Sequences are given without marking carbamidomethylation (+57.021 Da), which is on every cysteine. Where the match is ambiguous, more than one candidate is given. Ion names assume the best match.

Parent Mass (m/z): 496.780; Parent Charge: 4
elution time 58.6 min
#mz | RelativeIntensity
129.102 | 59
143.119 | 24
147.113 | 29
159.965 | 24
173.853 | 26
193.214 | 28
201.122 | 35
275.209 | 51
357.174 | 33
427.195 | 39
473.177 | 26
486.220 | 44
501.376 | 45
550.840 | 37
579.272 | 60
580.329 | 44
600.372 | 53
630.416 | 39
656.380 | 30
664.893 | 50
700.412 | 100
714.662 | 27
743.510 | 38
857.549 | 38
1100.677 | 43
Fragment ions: 700.412 (y12 2+), 129.102 (y1-H2O), 600.372 (y10 2+), 275.209 (y2), 664.893 (y11 2+), 501.376 (y4), 486.220 (b4), 1100.677 (y9), 630.416 (y5), 857.549 (y7), 743.510 (y6), 550.840 (y9 2+), 201.122 (a2), 357.174 (b3), 656.380 (y11-NH3 2+), 147.113 (y1)
Candidate sequences:
1) LDQEVAEVDKNIELLKK, 99%
Modified residues: none
Formula: C87H150N22O30
Monoisotopic mass: 1983.0888 Da
Explained intensity: 71%
Protein match: Tumor susceptibility gene 101 protein (Tsg101, Q6IRE4)
Protein's organism: Rattus norvegicus

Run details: Organism of origin: Rattus norvegicus. Enzyme: trypsin. Acquired on Orbitrap Exploris 480 with HCD.